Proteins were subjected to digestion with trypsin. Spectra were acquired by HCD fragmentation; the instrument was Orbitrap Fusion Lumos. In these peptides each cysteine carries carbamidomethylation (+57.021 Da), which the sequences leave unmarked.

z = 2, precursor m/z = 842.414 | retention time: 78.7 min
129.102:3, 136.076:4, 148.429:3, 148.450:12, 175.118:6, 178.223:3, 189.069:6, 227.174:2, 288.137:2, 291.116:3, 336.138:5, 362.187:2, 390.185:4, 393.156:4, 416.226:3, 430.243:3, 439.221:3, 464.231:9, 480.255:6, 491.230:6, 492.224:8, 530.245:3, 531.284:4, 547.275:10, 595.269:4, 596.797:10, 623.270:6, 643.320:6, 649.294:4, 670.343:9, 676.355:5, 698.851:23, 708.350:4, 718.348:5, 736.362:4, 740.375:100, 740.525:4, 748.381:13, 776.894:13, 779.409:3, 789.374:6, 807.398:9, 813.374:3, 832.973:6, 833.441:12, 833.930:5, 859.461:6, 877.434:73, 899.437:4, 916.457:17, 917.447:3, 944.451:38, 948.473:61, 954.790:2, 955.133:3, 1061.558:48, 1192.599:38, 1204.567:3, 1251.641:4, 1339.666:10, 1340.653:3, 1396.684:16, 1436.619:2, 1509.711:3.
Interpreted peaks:
y1+ +R	175.118
y4+ +GFT	480.255
y5+ +Y	643.320
y6+ +P	740.375
y7+ +H	877.434
y7++	439.221
y8+ +A	948.473
y9+ +L	1061.558
y9++	531.284
y10+ +M	1192.599
y10++	596.797
y11+ +F	1339.666
y11++	670.343
y12+ +G	1396.684
y12++	698.851
y13++ +V	748.381
y14++ +G	776.894
b2+ +MG	189.069
b3+ +V	288.137
b5+ +GF	492.224
b6+ +M	623.270
b7+ +L	736.362
b8+ +A	807.398
b9+ +H	944.451
b11+ +PY	1204.567
b14+ +GFT	1509.711
b7-H2O+	718.348
b8-H2O+	789.374
a5+	464.231
a9+	916.457
internal-GFM	336.138
imm Y	136.076
First choice: MGVGFMLAHPYGFTR (confident)
Monoisotopic mass: 1682.8061 Da
Explained intensity: 81%
Backbone bonds with an ion: 12 of 14
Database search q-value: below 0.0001
Neutral mass: 1682.813 Da